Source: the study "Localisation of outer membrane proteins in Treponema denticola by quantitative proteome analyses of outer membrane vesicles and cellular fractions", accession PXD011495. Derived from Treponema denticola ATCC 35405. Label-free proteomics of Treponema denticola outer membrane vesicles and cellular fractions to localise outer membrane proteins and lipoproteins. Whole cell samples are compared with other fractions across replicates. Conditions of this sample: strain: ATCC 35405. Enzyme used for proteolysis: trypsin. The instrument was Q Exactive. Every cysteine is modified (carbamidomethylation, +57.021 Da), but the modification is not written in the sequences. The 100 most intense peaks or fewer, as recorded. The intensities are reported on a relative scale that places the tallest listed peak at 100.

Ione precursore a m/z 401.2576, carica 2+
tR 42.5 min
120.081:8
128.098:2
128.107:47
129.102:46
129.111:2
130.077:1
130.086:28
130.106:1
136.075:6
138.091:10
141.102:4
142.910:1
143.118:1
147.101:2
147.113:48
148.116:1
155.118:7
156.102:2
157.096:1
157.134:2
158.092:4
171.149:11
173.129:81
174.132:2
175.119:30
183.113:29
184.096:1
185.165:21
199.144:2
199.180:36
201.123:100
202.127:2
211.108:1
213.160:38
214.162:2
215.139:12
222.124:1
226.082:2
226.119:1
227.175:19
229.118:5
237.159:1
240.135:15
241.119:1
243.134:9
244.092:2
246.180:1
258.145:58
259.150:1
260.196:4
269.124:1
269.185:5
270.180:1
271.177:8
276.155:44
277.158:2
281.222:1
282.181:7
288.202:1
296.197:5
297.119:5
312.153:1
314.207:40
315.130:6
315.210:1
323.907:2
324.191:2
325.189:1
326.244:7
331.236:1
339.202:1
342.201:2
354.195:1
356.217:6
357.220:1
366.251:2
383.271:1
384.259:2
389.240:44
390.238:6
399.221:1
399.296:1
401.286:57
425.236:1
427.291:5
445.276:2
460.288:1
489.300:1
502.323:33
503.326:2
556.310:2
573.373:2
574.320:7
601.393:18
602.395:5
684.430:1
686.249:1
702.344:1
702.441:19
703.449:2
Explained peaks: 147.113 (y1 +K), 276.155 (y2 +E), 389.240 (y3 +I), 502.323 (y4 +L), 601.393 (y5 +V), 702.441 (y6 +T), 201.123 (b2 +VT), 129.102 (y1-H2O), 130.086 (y1-NH3), 258.145 (y2-H2O), 684.430 (y6-H2O), 183.113 (b2-H2O), 282.181 (b3-H2O), 173.129 (a2), 185.165 (VL-CO internal), 199.180 (LI-CO internal), 213.160 (VL internal), 215.139 (IE-CO internal), 227.175 (LI internal), 243.134 (IE internal), 296.197 (TVL-H2O internal), 314.207 (TVL internal), 326.244 (VLI internal), 356.217 (LIE internal), 427.291 (TVLI internal), 148.116 (y1 isotope), 174.132 (a2 isotope), 202.127 (b2 isotope), 214.162 (VL internal isotope), 259.150 (y2-H2O isotope), 277.158 (y2 isotope), 315.210 (TVL internal isotope), 357.220 (LIE internal isotope), 503.326 (y4 isotope), 602.395 (y5 isotope), 703.449 (y6 isotope)
Call: VTVLIEK
Confidence in the match: firm
Alternatives: nothing close
Matched intensity: 71%
Cleavages seen: 6 of 6
Neutral mass: 800.501 Da
Stretches of unproven order: none